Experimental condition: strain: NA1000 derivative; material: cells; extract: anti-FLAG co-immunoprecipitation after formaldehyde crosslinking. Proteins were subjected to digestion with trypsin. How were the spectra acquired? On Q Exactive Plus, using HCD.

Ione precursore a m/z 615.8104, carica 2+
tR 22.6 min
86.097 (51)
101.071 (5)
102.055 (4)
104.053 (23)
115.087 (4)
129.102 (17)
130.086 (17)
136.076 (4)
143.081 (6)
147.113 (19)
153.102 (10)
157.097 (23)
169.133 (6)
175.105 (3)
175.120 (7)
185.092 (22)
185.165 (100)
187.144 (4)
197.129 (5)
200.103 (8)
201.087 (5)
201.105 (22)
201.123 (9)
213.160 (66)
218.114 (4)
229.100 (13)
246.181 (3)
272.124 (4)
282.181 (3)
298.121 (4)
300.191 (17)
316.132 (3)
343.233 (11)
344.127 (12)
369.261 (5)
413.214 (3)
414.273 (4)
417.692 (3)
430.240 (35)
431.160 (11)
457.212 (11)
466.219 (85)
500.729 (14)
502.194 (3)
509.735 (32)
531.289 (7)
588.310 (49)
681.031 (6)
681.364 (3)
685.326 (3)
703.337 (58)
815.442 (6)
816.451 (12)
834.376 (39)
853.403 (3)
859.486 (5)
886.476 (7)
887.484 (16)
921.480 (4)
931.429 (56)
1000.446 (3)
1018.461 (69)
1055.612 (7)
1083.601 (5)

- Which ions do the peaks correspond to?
  175.120 (y1) | 430.240 (y4) | 531.289 (y5) | 588.310 (y6) | 703.337 (y7) | 834.376 (y8) | 417.692 (y8(2+)) | 931.429 (y9) | 466.219 (y9(2+)) | 1018.461 (y10) | 509.735 (y10(2+)) | 213.160 (b2) | 300.191 (b3) | 413.214 (y4-NH3) | 685.326 (y7-H2O) | 457.212 (y9-H2O(2+)) | 1000.446 (y10-H2O) | 500.729 (y10-H2O(2+)) | 282.181 (b3-H2O) | 185.165 (a2) | 157.097 (int SP-CO) | 185.092 (int SP) | 201.105 (int PM-CO) | 201.123 (int IS) | 229.100 (int PM) | 298.121 (int SPM-H2O) | 316.132 (int SPM) | 344.127 (int PMD) | 431.160 (int SPMD) | 502.194 (int PMDGT) | 86.097 (imm. L/I) | 104.053 (imm. M)

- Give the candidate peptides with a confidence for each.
  VISPMDGTPASR
Match probability: 99%

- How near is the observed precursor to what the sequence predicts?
  The theoretical m/z is 615.8110, which gives an error of -1.0 ppm.

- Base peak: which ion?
  Assignment for m/z 185.165: a2, i.e. the first 2 residues (VI), charge 1+, minus CO.